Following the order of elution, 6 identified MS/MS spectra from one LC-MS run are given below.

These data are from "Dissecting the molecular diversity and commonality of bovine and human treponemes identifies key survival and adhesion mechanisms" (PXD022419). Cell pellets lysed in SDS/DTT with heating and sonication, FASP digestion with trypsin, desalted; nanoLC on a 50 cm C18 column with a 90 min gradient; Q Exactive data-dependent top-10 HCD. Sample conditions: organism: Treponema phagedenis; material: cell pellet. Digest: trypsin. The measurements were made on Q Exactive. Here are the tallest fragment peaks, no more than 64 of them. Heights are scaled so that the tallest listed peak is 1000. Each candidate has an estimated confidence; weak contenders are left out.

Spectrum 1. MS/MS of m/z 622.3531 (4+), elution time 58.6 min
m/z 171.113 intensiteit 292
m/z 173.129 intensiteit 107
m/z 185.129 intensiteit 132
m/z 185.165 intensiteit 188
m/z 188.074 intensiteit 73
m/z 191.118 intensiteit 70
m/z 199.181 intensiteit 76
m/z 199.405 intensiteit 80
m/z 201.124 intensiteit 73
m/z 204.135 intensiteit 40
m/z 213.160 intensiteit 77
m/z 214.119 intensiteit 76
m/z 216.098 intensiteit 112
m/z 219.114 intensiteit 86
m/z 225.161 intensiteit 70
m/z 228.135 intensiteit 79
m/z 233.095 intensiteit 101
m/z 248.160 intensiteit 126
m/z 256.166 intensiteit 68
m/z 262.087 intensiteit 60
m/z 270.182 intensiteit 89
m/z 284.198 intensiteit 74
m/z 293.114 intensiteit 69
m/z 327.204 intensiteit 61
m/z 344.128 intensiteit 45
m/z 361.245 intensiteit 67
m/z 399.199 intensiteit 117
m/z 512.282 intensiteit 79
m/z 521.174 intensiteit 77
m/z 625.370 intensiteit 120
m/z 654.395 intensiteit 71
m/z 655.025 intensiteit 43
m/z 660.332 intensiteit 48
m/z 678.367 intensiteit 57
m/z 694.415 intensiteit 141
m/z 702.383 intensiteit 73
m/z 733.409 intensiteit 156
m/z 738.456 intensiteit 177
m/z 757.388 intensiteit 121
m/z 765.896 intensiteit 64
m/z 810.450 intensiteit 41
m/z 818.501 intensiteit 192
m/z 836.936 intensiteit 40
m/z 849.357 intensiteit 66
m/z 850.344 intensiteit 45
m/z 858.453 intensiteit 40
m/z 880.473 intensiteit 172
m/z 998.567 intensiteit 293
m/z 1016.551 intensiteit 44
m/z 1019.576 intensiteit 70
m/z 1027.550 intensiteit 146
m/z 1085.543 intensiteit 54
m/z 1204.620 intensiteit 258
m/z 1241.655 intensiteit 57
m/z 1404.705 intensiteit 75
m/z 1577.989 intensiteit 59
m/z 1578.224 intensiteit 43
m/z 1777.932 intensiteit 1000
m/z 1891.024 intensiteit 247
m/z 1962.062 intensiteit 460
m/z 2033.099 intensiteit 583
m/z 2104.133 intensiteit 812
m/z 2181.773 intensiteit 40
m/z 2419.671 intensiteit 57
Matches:
1. VAVIAAAISEERKEPLDSFVITK, 99%
What each peak is:
ion	m/z
y15	1777.932
y19	2104.133
y18	2033.099
y17	1962.062
b2	171.113
y16	1891.024
int. VI-CO	185.165
y15-H2O^2+	880.473
y6	694.415
int. IA	185.129
y2	248.160
int. IS-CO	173.129
b3	270.182
int. VI	213.160
int. AAA	214.119
int. AVI	284.198
int. IS	201.124
y9	1019.576
int. IAA	256.166
y3	361.245
int. IAAA	327.204
y18^3+	678.367

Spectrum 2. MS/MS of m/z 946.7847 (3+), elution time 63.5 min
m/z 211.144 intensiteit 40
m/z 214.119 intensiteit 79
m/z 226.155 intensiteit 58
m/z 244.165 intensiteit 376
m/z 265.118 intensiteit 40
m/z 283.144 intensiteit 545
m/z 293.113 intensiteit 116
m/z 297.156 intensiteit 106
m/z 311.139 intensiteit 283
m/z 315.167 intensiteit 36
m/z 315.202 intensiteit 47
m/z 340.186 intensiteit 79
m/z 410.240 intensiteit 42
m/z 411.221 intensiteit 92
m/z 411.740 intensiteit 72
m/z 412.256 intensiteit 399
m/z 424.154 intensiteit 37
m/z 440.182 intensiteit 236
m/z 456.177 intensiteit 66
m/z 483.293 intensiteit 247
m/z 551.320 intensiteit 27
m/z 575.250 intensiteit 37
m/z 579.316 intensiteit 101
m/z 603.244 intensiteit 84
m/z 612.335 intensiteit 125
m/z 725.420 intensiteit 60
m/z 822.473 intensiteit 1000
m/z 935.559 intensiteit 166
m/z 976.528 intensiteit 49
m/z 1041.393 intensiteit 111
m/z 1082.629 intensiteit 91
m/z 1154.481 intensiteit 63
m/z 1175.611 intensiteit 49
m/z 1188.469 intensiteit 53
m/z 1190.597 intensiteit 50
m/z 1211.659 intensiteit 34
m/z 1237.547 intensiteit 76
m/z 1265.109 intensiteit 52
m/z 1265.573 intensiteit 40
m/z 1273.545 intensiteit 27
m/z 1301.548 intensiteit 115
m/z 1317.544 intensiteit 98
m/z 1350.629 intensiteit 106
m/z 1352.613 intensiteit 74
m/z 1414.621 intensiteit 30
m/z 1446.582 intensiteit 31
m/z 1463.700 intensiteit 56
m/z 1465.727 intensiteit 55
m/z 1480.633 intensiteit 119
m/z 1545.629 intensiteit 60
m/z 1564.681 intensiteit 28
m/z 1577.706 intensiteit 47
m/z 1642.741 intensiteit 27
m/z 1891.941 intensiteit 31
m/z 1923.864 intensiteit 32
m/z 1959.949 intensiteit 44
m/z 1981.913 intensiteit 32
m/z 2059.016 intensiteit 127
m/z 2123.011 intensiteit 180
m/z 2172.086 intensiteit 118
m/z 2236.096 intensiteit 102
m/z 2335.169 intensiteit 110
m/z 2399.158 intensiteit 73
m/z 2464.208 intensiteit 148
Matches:
1. FYEYIYDRDSQM[Oxidation]EFLPIEAPAPK, 99%
What each peak is:
ion	m/z
y8	822.473
a2	283.144
y4	412.256
y2	244.165
b2	311.139
y5	483.293
b3	440.182
y18	2123.011
y9	935.559
y21-CH4SO	2464.208
y18-CH4SO	2059.016
y6	612.335
b11	1480.633
y19-CH4SO	2172.086
int. YE	293.113
y20-CH4SO	2335.169
y19	2236.096
int. PIEAPA	579.316
int. PIEA	411.221
y10	1082.629
b4	603.244
int. PIE	340.186
y20	2399.158
y8^2+	411.740
int. YEY	456.177
y7	725.420
y2-H2O	226.155
y3	315.202
y17	1959.949
int. LP	211.144
int. YE-CO	265.118
int. M[Oxidation]EF	424.154
a4	575.250
y11	1211.659

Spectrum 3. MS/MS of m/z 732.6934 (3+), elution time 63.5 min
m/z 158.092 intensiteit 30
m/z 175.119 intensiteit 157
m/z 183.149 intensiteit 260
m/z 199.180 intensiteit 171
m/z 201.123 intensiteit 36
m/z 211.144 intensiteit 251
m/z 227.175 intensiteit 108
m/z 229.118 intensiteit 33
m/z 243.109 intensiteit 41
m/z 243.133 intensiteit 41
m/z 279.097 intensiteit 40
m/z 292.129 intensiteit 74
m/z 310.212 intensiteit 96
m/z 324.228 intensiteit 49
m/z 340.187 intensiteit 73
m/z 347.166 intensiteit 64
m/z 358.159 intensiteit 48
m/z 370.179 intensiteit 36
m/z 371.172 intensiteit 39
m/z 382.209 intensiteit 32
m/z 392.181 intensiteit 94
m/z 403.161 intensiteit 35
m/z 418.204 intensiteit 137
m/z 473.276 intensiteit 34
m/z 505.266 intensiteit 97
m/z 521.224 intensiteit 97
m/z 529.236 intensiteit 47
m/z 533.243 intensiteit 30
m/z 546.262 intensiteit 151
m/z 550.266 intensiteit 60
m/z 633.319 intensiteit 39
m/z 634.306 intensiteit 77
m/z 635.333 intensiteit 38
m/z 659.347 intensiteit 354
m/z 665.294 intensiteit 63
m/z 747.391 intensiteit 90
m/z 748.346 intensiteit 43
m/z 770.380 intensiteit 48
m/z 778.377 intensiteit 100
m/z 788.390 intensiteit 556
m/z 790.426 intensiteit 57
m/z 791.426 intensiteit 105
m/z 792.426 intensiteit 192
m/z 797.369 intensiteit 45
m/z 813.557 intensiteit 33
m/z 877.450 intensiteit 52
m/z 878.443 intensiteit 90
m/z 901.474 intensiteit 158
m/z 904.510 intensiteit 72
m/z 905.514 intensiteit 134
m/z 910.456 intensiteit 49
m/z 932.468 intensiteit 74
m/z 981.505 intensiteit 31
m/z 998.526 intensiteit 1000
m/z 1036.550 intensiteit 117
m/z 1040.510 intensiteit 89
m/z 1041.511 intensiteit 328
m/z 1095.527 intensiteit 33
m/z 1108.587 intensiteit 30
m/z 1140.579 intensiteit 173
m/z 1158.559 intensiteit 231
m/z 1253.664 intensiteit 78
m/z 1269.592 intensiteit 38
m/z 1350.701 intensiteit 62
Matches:
1. ILYDIEYQC[Carbamidomethyl]PIELQAGDR, 99%
What each peak is:
ion	m/z
y9	998.526
y7	788.390
y6	659.347
int. PI-CO	183.149
int. PI	211.144
y10	1158.559
a2	199.180
y8	901.474
y1	175.119
y5	546.262
y4	418.204
b2	227.175
int. YDIE	521.224
b4	505.266
int. LYD	392.181
b6	747.391
int. YQ	292.129
int. PIE	340.187
y3	347.166
b7	910.456
int. DIE	358.159
y7-H2O	770.380
y5-NH3	529.236
int. IE	243.133
int. YD	279.097
int. C[Carbamidomethyl]PI	371.172
y11-NH3	1269.592
int. DI-CO	201.123
int. DI	229.118
y9-NH3	981.505
y1-NH3	158.092

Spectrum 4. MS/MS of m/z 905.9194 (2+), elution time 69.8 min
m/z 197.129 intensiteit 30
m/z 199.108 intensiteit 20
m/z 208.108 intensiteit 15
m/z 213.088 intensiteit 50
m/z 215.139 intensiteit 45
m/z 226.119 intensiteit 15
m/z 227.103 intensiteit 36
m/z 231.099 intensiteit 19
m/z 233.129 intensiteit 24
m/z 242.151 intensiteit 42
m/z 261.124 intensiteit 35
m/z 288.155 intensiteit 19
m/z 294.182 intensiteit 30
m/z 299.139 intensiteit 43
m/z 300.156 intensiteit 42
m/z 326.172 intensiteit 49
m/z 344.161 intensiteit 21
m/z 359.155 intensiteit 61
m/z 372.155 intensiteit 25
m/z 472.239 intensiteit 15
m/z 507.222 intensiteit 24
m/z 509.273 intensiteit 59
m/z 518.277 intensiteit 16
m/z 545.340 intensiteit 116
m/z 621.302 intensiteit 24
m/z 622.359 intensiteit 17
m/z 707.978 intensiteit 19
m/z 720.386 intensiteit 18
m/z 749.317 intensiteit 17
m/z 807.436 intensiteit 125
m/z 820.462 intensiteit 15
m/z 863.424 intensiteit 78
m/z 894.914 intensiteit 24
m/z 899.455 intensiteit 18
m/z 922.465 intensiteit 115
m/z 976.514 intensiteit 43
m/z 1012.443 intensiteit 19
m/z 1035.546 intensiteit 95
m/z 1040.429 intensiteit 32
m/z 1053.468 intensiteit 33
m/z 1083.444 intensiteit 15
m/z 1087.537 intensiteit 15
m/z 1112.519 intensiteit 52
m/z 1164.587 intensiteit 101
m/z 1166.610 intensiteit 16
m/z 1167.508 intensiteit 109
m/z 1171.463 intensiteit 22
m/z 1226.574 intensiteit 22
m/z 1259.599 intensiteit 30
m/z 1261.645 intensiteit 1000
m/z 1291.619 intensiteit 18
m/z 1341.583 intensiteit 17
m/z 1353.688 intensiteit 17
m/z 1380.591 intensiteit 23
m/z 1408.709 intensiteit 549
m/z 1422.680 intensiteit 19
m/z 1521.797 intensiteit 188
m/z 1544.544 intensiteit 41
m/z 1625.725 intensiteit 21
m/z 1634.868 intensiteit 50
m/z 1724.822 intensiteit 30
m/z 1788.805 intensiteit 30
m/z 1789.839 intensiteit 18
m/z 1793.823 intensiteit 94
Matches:
1. QPYYFNMNMITNFK, 90%
What each peak is:
ion	m/z
y4	509.273
y9	1112.519
b8-H2O	1040.429
y10	1259.599
y2	294.182
b3-NH3	372.155
y10-H2O^2+	621.302
b9-H2O	1171.463
y5	622.359
b2	226.119
b2-H2O	208.108
Further peaks fit a co-eluting peptide: GNYSM[Oxidation]GVTEQIIFPEIDFDKIER [z=3] - y4 545.340, y6 807.436, y7 922.465, y8 1035.546, b10 1083.444, y9 1164.587, y10 1261.645, y11 1408.709, y12 1521.797

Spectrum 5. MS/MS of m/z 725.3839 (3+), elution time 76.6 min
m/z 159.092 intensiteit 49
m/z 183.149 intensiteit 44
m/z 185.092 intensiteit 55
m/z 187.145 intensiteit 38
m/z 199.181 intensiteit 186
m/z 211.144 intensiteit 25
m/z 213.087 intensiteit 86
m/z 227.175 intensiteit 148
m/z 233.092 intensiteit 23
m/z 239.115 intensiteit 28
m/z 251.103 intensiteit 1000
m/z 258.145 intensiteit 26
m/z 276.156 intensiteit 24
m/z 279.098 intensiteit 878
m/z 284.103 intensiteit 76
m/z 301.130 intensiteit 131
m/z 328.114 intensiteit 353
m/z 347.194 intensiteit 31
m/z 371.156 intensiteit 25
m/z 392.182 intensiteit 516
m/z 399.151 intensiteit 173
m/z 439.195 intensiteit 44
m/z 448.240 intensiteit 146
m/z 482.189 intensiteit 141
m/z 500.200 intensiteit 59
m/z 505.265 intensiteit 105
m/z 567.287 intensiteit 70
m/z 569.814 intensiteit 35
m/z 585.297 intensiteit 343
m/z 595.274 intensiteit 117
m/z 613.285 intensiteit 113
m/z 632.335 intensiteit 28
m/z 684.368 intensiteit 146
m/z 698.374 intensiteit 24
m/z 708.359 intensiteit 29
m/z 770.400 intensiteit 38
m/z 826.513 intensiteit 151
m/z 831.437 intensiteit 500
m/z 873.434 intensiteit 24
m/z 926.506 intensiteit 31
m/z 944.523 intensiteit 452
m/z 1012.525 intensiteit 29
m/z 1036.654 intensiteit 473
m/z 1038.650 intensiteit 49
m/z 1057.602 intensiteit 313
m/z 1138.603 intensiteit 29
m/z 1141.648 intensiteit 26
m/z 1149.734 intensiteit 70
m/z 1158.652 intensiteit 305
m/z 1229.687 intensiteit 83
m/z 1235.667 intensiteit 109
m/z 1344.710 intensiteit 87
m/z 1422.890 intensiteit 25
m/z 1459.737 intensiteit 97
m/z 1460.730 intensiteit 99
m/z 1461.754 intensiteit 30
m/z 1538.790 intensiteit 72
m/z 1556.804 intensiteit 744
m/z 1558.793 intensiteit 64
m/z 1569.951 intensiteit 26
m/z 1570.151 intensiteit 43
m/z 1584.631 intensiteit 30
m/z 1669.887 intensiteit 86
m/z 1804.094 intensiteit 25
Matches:
1. DYLIIPDDATLLFVHTAEK, 99%
What each peak is:
ion	m/z
a2	251.103
b2	279.098
y14	1556.804
b3	392.182
y7	831.437
y8	944.523
int. PDD	328.114
y5	585.297
y9	1057.602
y10	1158.652
int. LI-CO	199.181
int. PDDA	399.151
int. LI	227.175
y4	448.240
y6	684.368
int. PDDATL	613.285
b4	505.265
y13 isotope	1460.730
y13	1459.737
y12	1344.710
y15	1669.887
int. PD	213.087
y11	1229.687
y14-H2O	1538.790
y5-H2O	567.287
int. PDDAT	500.200
int. PD-CO	185.092
int. HTAE	439.195
int. IP-CO	183.149
y8-H2O	926.506
y3	347.194
int. HT	239.115
y2-H2O	258.145
int. IP	211.144
y2	276.156

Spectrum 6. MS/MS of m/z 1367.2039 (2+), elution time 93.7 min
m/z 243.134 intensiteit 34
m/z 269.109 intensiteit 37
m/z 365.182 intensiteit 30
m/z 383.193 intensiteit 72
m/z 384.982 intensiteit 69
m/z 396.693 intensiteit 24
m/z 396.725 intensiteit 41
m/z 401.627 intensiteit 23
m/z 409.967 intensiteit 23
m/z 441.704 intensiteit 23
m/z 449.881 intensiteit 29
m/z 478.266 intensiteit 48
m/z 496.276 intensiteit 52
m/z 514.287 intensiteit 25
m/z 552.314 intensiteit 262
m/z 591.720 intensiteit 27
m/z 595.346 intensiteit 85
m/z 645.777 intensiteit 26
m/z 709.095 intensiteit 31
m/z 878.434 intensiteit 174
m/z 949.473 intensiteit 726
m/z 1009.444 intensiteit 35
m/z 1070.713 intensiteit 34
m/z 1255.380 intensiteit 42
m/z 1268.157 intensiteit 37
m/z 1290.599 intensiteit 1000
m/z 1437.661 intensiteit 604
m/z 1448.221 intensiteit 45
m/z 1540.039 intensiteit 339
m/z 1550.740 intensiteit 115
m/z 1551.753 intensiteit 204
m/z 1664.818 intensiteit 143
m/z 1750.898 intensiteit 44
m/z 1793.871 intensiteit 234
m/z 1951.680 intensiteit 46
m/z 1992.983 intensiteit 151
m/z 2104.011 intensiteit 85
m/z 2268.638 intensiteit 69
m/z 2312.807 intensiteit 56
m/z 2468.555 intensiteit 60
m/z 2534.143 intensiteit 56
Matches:
1. ELGTLVQSIELLFPEDAPNDLYTR, 90%
What each peak is:
ion	m/z
y11	1290.599
y8	949.473
y12	1437.661
y4	552.314
y13 isotope	1551.753
y7	878.434
y17	1992.983
y13	1550.740
y18-NH3	2104.011
b6-H2O	595.346
b4-H2O	383.193
b5-H2O	496.276
b2	243.134
b5	514.287